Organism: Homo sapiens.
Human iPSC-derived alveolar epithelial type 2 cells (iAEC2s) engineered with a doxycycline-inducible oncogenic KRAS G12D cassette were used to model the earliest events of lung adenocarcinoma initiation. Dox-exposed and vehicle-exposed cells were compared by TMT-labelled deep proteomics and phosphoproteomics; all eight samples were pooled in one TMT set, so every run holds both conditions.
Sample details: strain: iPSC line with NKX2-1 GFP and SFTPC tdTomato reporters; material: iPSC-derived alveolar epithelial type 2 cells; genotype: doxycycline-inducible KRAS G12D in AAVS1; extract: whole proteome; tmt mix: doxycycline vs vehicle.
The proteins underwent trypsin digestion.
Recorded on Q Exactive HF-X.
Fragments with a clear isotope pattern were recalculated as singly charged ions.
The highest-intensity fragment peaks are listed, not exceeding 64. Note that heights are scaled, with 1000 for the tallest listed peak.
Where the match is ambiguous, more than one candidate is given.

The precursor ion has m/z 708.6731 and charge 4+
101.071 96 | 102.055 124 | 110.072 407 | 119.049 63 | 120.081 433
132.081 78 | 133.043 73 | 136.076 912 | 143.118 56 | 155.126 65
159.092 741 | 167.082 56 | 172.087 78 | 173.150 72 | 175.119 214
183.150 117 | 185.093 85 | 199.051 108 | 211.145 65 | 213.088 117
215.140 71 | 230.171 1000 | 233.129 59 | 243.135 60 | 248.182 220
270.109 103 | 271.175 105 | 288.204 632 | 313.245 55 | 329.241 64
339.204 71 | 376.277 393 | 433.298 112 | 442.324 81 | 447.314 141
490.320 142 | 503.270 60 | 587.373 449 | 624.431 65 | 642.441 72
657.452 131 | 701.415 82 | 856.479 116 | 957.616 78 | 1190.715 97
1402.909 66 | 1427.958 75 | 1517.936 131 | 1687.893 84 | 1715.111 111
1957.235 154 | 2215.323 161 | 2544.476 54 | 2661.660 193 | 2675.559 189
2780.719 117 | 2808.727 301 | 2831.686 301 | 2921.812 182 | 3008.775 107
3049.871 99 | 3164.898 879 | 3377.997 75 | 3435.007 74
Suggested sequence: [+229.1629]-K[+229.1629]QLELK[+229.1629]VTSLEEELTDLR
Match confidence: good
Other candidates: none
Elemental formula: C117[13C]12H222N27[15N]3O39 | Theoretical neutral mass: 2830.6624 Da | Share of listed intensity explained: 26% | Backbone bonds with an ion: 7 of 17 | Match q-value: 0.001 | Protein match: FK506-binding protein 15 (FKBP15, Q5T1M5) | Location: 716-733
Annotated peaks:
whole tag: 230.171
y2: 288.204
prec: 2831.686
y1: 175.119
b13: 2215.323
b11: 1957.235
imm(E): 102.055
b9: 1715.111
y2-NH3: 271.175
imm(Q): 101.071
b4: 957.616
b6: 1427.958
b16: 2544.476